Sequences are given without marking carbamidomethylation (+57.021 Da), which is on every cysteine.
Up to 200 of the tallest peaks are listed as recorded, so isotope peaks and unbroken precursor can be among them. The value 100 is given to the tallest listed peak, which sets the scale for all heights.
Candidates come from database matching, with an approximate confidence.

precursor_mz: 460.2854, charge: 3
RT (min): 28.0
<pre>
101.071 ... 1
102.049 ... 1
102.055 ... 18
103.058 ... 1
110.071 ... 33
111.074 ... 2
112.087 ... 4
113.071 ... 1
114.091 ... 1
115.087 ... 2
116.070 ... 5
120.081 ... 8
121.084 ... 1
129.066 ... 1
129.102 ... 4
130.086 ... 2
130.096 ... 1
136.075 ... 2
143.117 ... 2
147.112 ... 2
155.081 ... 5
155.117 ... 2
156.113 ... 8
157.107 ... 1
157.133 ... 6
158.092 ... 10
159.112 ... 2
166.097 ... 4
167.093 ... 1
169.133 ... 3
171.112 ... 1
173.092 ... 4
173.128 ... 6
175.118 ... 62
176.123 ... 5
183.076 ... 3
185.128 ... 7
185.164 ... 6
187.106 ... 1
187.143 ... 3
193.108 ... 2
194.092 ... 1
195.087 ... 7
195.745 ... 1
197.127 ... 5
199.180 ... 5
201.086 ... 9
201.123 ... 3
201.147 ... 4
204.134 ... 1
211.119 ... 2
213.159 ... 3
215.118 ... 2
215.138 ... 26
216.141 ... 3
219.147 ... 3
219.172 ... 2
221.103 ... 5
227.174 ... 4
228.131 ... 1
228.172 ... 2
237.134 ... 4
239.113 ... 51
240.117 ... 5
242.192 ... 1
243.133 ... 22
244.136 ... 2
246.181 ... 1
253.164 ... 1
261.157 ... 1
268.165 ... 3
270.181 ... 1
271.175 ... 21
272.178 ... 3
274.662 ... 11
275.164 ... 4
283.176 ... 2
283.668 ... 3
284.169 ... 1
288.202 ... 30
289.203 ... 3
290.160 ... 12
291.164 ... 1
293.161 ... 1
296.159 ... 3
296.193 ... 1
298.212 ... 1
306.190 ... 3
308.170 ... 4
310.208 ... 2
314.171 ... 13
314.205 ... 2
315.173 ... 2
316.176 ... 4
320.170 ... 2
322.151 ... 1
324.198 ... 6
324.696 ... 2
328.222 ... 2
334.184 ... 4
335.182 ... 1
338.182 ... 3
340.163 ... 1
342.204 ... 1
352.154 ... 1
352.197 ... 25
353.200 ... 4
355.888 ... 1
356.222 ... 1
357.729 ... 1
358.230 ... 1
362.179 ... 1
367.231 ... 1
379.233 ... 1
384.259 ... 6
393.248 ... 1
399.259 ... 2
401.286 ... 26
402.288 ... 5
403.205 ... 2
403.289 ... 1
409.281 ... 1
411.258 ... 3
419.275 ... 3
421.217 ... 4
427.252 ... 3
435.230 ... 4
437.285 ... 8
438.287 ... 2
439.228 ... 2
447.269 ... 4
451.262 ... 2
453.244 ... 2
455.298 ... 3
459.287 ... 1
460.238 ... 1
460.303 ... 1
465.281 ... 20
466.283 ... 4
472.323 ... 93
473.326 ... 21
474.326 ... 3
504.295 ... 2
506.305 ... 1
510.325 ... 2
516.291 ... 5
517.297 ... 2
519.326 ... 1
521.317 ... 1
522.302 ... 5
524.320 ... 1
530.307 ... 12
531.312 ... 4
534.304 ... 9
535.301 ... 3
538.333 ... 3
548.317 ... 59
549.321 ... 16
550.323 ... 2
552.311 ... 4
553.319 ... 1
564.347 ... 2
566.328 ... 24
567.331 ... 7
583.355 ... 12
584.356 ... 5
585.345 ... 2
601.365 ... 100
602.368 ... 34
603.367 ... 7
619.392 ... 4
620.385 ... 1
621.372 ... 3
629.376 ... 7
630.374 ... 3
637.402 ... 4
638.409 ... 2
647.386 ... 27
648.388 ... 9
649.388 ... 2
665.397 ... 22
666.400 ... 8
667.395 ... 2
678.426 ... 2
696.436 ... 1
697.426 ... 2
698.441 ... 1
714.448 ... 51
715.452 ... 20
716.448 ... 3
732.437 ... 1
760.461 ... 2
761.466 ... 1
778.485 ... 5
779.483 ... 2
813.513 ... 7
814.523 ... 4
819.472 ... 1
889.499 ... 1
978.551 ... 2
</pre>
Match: HTLITVLEALLR (99%)
PTMs: none
Formula: C63H111N17O17
Precursor mass error: -0.0 ppm
Bond coverage: 10 of 11
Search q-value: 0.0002
Order not shown by the fragments: H1-T2
Annotated peaks:
102.06 → imm(E)
103.06 → imm(E) iso1
110.07 → imm(H)
111.07 → imm(H) iso1
112.09 → imm(R-NH3)
157.11 → y1-H2O+
157.13 → internal-AL-CO
158.09 → y1-NH3+
173.09 → internal-EA-CO
173.13 → internal-TV-CO
175.12 → y1+
176.12 → y1+ iso1
183.08 → internal-EA-H2O
185.13 → internal-AL
185.16 → internal-VL-CO
187.14 → internal-TL-CO
197.13 → internal-TL-H2O
199.18 → internal-LI-CO
201.09 → internal-EA
201.12 → internal-TV
201.15 → y3++
211.12 → a2+
213.16 → internal-VL
215.14 → internal-TL
216.14 → internal-TL iso1
221.10 → b2-H2O+
227.17 → internal-LI
239.11 → b2+
240.12 → b2+ iso1
243.13 → internal-LE
244.14 → internal-LE iso1
271.18 → y2-NH3+
272.18 → y2-NH3+ iso1
274.66 → b5-H2O++
275.16 → b5-H2O++ iso1
283.67 → b5++
284.17 → b5++ iso1
288.20 → y2+
289.20 → y2+ iso1
296.16 → internal-LEA-H2O
298.21 → internal-ALL
314.17 → internal-LEA
314.21 → internal-ITV
315.17 → internal-LEA iso1
324.20 → a3+
328.22 → internal-TLI
334.18 → b3-H2O+
342.20 → internal-VLE
352.20 → b3+
353.20 → b3+ iso1
357.73 → y6++
358.23 → y6++ iso1
384.26 → y3-NH3+
401.29 → y3+
402.29 → y3+ iso1
403.29 → y3+ iso2
427.25 → internal-LEAL
437.29 → a4+
438.29 → a4+ iso1
447.27 → b4-H2O+
455.30 → y4-NH3+
465.28 → b4+
466.28 → b4+ iso1
472.32 → y4+
473.33 → y4+ iso1
474.33 → y4+ iso2
538.33 → a5+
548.32 → b5-H2O+
549.32 → b5-H2O+ iso1
550.32 → b5-H2O+ iso2
566.33 → b5+
567.33 → b5+ iso1
583.36 → y5-H2O+
584.36 → y5-H2O+ iso1
601.37 → y5+
602.37 → y5+ iso1
603.37 → y5+ iso2
637.40 → a6+
638.41 → a6+ iso1
647.39 → b6-H2O+
648.39 → b6-H2O+ iso1
649.39 → b6-H2O+ iso2
665.40 → b6+
666.40 → b6+ iso1
696.44 → y6-H2O+
697.43 → y6-NH3+
714.45 → y6+
715.45 → y6+ iso1
716.45 → y6+ iso2
778.49 → b7+
779.48 → b7+ iso1
813.51 → y7+
814.52 → y7+ iso1
978.55 → b9+

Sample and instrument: Proteins were digested with trypsin. Fragmentation by HCD; spectra measured on Q Exactive HF.